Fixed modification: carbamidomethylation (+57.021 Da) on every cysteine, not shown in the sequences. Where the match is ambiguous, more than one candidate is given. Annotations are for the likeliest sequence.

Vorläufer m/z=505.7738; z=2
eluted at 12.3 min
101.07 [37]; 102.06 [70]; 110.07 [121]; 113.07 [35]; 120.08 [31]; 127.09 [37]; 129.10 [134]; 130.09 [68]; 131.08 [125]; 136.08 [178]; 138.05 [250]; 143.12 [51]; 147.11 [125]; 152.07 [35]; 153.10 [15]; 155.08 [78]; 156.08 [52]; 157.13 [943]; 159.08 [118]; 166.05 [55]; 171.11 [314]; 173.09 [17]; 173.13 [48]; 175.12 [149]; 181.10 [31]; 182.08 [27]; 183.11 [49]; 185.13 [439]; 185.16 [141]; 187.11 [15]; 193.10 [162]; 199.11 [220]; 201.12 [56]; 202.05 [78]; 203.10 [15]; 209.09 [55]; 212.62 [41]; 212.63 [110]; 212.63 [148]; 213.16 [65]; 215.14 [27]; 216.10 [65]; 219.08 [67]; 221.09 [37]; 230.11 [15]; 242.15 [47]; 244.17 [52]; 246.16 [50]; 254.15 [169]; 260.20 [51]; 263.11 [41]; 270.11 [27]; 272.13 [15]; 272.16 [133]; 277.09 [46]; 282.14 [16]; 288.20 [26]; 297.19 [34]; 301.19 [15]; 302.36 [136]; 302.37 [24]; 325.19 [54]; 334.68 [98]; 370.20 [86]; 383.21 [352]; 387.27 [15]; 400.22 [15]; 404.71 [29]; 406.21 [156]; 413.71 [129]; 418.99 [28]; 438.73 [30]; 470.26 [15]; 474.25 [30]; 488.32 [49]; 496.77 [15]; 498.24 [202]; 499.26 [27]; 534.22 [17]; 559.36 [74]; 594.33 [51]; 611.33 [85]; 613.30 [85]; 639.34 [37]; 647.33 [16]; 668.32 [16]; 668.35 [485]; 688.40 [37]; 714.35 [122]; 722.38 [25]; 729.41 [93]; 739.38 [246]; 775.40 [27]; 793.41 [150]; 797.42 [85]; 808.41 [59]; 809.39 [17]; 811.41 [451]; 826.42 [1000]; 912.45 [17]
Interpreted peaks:
110.07,immonium H
131.08,internal-SA-CO
143.12,internal-GL-CO
157.13,a2
159.08,internal-SA
171.11,internal-GL
173.13,internal-LS-CO
175.12,y1
183.11,internal-LS-H2O
185.13,b2
201.12,internal-LS
216.10,internal-SAG
242.15,internal-AGL
244.17,a3
246.16,y2
254.15,b3-H2O
272.16,b3
325.19,b4-H2O
334.68,y6++
370.20,y7++
383.21,y3
400.22,b5
404.71,y8-H2O++
413.71,y8++
470.26,y9++
496.77,prec-H2O++
498.24,y4
611.33,y5
668.35,y6
739.38,y7
808.41,y8-H2O
809.39,y8-NH3
826.42,y8
First choice: ALSAGLDHAR 50%; AISAGLDHAR 50%
These differ only by I and L, which have the same mass.
Observed mass: 1009.533 Da

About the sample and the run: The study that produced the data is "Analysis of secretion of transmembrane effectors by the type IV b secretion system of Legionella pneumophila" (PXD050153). Source species: Legionella pneumophila. The study asks how transmembrane-domain effectors of Legionella pneumophila are secreted by the type IVb (Dot/Icm) secretion system. Bacterial crude membranes were separated on a sucrose density gradient into 12 fractions, and fractions were analysed by in-gel digestion and LC-MS/MS to profile effector localisation. Some inner membrane samples were urea-extracted before analysis. Proteins were proteolysed with trypsin. MS/MS on Q Exactive, fragmentation by HCD.